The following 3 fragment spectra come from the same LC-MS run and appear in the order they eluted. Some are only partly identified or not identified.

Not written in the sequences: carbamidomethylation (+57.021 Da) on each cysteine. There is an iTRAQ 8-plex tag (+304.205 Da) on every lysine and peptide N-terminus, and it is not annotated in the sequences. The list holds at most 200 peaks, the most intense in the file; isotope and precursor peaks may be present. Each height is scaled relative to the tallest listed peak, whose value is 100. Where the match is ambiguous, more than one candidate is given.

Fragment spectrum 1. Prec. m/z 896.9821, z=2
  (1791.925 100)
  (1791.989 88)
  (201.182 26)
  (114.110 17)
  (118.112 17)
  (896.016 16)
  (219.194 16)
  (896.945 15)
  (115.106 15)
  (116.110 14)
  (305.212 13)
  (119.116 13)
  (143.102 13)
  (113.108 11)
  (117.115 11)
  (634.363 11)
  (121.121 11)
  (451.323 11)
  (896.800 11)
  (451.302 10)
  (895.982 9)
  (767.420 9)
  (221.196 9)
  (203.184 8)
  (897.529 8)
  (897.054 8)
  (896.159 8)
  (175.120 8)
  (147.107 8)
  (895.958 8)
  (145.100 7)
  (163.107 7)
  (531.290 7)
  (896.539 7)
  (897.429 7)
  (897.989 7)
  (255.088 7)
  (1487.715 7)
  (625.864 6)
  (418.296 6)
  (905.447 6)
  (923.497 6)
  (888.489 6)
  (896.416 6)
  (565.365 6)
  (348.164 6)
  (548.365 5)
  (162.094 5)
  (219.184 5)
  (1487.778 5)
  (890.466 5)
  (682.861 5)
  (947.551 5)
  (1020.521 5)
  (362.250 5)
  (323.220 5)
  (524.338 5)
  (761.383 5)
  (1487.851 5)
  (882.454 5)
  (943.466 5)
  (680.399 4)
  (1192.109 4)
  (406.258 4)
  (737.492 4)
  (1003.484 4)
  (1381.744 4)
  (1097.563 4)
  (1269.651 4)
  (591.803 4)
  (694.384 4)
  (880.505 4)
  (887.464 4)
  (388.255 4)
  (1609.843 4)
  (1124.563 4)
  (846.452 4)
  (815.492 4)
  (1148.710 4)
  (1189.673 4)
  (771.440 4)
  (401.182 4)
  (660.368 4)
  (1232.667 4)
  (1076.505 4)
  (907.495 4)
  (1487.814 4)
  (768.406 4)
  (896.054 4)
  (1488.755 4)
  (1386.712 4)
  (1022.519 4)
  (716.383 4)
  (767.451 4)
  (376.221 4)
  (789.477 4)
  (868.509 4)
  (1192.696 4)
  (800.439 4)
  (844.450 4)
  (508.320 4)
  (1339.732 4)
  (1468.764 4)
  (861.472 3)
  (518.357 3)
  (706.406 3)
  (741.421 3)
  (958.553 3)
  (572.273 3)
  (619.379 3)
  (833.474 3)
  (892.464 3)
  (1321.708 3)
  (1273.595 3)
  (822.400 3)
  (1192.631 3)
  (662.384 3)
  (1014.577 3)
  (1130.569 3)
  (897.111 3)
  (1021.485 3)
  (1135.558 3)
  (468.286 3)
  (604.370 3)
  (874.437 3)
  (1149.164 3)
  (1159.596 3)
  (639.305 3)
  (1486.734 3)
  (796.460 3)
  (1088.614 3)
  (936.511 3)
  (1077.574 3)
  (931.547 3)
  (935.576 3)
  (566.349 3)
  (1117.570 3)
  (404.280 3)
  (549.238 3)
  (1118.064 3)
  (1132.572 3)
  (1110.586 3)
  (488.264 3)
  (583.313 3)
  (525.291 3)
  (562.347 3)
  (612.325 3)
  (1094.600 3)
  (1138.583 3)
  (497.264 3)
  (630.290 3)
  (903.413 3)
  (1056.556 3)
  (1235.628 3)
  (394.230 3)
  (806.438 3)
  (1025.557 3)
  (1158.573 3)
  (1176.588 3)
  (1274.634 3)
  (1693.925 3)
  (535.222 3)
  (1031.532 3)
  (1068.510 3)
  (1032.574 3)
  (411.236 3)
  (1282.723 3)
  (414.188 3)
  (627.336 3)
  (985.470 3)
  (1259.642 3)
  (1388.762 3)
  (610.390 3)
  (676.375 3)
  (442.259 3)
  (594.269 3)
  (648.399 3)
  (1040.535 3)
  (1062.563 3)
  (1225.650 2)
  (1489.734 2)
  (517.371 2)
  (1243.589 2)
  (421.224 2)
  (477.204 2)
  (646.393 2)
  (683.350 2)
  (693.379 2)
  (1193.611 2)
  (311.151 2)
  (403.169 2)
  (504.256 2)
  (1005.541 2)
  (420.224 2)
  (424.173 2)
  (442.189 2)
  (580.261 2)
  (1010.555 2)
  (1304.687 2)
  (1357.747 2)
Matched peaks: [(113.11, "reporter"), (114.11, "reporter"), (115.11, "reporter"), (116.11, "reporter"), (117.12, "reporter"), (118.11, "reporter"), (119.12, "reporter"), (121.12, "reporter"), (175.12, "y1"), (305.21, "tag ion"), (394.23, "y3-NH3"), (406.26, "b1"), (524.34, "y4"), (634.36, "b3"), (767.42, "y6"), (800.44, "b11-H2O^2"), (882.45, "y7"), (887.46, "parent-H2O^2"), (1025.56, "b6"), (1273.60, "y10"), (1381.74, "b9"), (1386.71, "y11")]
Call: TIDIYDQDIHVR at M+1, probability 0.45
Neutral mass: 1791.950 Da (M+1 peak)

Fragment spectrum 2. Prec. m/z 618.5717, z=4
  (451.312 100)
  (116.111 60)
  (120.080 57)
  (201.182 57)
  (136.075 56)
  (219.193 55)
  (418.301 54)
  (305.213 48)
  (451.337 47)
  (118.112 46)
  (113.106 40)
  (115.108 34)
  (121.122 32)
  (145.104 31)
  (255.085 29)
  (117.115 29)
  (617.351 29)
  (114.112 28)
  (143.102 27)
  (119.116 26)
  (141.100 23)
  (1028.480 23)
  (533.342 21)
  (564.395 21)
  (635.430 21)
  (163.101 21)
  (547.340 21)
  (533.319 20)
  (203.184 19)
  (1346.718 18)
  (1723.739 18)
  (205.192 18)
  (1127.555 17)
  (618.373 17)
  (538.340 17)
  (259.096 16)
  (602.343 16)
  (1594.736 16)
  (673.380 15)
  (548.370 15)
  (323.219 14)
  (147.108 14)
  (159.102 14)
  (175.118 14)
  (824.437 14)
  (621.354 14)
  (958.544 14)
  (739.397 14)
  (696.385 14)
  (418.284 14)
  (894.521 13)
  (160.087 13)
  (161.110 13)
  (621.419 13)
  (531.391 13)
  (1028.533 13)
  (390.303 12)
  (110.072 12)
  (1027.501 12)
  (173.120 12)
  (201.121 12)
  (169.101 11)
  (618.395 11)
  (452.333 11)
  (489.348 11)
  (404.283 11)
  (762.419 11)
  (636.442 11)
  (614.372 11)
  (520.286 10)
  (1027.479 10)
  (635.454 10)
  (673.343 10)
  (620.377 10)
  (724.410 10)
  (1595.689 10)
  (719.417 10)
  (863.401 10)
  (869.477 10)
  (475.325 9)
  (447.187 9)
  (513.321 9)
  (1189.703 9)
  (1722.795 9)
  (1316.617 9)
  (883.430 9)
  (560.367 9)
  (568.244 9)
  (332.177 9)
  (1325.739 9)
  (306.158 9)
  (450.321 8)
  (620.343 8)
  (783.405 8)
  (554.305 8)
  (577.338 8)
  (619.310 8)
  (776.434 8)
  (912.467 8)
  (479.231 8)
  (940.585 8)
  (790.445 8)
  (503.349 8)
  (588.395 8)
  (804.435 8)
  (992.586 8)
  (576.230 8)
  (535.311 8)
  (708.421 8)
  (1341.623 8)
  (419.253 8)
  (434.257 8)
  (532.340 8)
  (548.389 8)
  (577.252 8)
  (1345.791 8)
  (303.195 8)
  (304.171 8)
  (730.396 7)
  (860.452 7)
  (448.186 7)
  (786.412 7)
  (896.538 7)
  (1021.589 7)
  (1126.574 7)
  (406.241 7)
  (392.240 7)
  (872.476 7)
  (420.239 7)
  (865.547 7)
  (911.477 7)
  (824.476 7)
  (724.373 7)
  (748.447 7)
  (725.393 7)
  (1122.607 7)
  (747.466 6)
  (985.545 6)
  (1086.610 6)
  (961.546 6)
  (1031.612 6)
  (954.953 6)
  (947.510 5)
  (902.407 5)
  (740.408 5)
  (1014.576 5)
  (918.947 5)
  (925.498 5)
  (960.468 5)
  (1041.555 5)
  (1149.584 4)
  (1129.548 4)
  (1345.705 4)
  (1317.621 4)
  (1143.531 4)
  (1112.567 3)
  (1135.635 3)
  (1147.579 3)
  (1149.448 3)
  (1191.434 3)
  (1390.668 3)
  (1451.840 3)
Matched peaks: no assignments
Call: not identified
Neutral mass: 2470.258 Da

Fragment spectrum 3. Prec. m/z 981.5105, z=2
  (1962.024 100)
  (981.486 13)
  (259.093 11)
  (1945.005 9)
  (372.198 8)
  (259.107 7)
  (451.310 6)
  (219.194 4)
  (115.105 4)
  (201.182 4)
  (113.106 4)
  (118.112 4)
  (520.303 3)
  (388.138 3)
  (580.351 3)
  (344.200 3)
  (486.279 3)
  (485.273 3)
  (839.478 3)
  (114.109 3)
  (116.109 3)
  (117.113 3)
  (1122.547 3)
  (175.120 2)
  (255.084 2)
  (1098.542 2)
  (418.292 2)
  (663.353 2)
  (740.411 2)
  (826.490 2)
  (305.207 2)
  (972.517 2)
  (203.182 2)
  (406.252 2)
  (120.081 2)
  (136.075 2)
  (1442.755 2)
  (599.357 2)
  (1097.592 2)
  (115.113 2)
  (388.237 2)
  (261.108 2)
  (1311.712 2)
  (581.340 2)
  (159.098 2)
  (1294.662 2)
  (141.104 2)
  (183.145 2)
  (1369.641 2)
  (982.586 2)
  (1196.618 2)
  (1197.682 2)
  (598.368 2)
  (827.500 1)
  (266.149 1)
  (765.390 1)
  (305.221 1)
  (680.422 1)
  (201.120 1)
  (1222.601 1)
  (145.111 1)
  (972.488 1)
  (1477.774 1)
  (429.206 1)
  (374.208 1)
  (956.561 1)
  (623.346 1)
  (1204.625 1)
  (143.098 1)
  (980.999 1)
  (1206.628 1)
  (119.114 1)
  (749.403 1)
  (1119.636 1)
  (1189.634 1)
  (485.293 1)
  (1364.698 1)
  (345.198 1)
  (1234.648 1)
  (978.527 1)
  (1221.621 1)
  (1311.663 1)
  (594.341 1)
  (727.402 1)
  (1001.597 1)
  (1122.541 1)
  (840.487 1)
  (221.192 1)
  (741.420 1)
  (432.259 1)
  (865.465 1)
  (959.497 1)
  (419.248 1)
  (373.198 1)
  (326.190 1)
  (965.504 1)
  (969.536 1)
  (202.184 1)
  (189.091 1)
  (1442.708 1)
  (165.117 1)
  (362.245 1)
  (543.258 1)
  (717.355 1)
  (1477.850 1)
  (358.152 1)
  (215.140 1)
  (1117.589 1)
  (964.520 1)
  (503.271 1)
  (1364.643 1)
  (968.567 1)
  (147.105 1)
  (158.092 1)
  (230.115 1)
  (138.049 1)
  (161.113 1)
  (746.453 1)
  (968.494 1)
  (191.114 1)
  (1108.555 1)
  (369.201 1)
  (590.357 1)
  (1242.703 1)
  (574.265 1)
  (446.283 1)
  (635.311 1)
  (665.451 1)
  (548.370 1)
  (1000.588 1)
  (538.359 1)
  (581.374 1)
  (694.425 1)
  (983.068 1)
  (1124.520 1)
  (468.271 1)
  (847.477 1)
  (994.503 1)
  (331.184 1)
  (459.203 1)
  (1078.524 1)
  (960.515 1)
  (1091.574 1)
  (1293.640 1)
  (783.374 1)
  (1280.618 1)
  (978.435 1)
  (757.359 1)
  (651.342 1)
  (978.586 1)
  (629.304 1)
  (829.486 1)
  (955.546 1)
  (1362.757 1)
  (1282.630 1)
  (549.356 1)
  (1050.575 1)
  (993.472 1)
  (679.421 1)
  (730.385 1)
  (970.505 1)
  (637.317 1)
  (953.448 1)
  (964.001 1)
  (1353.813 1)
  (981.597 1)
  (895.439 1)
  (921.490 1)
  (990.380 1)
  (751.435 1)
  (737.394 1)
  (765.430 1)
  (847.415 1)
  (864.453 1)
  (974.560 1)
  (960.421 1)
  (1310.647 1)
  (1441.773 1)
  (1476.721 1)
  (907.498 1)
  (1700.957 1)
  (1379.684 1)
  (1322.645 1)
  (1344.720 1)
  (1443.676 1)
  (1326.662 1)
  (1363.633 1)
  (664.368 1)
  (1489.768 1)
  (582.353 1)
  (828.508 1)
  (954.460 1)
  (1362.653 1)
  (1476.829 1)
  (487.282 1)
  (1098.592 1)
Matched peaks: [(113.11, "reporter"), (114.11, "reporter"), (115.11, "reporter"), (115.11, "reporter"), (116.11, "reporter"), (117.11, "reporter"), (118.11, "reporter"), (119.11, "reporter"), (158.09, "y1-NH3"), (175.12, "y1"), (503.27, "b2-NH3"), (520.30, "b2"), (623.35, "a3"), (651.34, "b3"), (737.39, "a4"), (740.41, "y6"), (741.42, "y6 13C"), (765.39, "b4"), (839.48, "y7"), (840.49, "y7 13C"), (847.42, "b5-NH3"), (864.45, "b5"), (972.49, "parent-NH3^2"), (1122.54, "b7"), (1196.62, "y10"), (1221.62, "b8"), (1293.64, "y11-NH3")]
Call: TNMNVEEVFFSIAR at M+1, probability 0.50
Neutral mass: 1961.006 Da (M+1 peak)

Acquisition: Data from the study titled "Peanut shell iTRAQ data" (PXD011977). The material is from Arachis hypogaea. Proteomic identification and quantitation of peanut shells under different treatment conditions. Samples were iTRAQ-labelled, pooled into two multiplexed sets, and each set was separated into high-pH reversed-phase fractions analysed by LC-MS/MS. Recorded for this sample: run type: fraction series; material: shell; extract: high-pH reversed-phase peptide fraction; itraq channels: mixed treatment conditions. Proteins were subjected to digestion with trypsin. Which instrument? TripleTOF 5600.